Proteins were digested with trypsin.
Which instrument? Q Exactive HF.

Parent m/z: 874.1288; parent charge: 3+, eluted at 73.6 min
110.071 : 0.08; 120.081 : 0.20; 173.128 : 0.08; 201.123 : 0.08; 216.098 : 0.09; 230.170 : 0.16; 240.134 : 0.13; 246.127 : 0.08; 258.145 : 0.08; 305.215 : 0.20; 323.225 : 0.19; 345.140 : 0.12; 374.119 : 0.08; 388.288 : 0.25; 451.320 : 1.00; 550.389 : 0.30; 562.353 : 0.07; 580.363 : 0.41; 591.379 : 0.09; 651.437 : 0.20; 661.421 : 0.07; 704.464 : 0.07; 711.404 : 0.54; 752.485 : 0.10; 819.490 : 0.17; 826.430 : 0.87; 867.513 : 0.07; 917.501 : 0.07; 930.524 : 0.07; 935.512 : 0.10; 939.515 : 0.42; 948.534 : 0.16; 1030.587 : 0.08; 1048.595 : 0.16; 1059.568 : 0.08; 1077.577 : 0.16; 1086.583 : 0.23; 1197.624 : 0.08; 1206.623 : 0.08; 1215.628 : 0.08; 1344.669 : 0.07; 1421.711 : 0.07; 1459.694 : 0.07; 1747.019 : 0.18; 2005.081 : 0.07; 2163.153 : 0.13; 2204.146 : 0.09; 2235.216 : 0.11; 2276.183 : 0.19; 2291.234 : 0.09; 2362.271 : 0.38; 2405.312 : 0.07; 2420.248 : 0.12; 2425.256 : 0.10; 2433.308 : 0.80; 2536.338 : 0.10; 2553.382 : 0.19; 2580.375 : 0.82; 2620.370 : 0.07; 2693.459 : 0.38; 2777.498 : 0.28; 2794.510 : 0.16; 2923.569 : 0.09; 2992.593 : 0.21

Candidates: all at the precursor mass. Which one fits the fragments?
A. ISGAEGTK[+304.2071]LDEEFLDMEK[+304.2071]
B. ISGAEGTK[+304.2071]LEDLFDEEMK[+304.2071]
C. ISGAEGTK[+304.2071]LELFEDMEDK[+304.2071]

A, peptide ISGAEGTK[+304.2071]LDEEFLDMEK[+304.2071].

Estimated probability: 99%
Matched peaks: immonium F 120.081, a2 173.128, b2 201.123, int. SGA 216.098, b3-H2O 240.134, b3 258.145, whole tag 305.215, int. SGAE 345.140, int. DEE 374.119, y1 451.320, y2-H2O 562.353, y2 580.363, int. GTK[+304.2071] 591.379, int. K[+304.2071]LD 661.421, int. GTK[+304.2071]L 704.464, y3 711.404, y4 826.430, y5 939.515, b8-H2O 1030.587, b8 1048.595, y6 1086.583, y7-H2O 1197.624, y7 1215.628, y8 1344.669, y9 1459.694, y11 2005.081, y13 2163.153, y16 2420.248, precursor 2620.370